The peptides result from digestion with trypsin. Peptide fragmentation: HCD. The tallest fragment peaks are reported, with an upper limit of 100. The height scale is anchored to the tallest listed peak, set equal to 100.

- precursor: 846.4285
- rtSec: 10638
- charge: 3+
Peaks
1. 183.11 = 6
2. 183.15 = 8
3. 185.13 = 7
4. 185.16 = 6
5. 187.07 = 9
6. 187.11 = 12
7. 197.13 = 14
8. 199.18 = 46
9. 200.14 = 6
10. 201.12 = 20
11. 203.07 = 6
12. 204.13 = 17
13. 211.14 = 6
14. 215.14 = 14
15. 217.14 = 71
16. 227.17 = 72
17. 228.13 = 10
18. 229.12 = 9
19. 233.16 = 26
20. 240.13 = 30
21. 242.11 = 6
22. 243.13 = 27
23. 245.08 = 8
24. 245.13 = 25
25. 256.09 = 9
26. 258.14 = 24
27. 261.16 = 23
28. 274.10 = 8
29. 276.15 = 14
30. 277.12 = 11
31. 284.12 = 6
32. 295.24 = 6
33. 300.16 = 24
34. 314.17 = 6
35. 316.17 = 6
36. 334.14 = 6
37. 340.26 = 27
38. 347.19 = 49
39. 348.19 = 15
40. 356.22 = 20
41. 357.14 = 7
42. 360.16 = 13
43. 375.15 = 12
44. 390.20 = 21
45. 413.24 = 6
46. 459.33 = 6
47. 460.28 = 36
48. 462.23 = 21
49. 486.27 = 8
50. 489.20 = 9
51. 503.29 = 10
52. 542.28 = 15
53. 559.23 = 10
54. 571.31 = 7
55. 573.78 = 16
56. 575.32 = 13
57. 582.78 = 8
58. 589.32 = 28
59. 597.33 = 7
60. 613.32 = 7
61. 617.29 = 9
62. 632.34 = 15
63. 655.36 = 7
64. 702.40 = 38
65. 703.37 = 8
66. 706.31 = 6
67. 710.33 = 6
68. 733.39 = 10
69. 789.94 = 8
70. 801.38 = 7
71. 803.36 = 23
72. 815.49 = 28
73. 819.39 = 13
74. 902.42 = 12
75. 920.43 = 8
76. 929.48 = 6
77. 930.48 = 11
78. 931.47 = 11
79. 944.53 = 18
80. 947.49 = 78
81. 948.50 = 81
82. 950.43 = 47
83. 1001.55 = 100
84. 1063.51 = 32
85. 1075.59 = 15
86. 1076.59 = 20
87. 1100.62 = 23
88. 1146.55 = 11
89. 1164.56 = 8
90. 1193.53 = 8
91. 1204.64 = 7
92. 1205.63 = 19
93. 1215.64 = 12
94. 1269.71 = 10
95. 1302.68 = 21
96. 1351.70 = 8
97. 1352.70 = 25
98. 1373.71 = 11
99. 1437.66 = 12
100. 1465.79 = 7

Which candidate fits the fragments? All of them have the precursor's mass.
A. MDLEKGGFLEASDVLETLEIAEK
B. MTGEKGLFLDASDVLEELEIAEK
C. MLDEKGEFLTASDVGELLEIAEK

Result: C, MLDEKGEFLTASDVGELLEIAEK. Ion matches (b and y): 8 for A, 5 for B and 22 for C.

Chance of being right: 99%
Assignments: 217.14 -> a2; 245.13 -> b2; 256.09 -> int ASD-H2O; 258.14 -> y2-H2O; 274.10 -> int ASD; 276.15 -> y2; 300.16 -> int GEL; 314.17 -> int EIA; 334.14 -> int GEF; 347.19 -> y3; 356.22 -> int ELL; 360.16 -> b3; 375.15 -> int TASD; 390.20 -> int EFL; 413.24 -> int GELL; 460.28 -> y4; 462.23 -> int KGEF; 489.20 -> b4; 571.31 -> y5-H2O; 573.78 -> b10-H2O^2; 582.78 -> b10^2; 589.32 -> y5; 617.29 -> b5; 702.40 -> y6; 710.33 -> b13-H2O^2; 803.36 -> b7; 815.49 -> y7; 944.53 -> y8; 950.43 -> b8; 1001.55 -> y9; 1063.51 -> b9; 1100.62 -> y10; 1146.55 -> b10-H2O; 1164.56 -> b10; 1215.64 -> y11; 1302.68 -> y12; 1373.71 -> y13; 1437.66 -> b13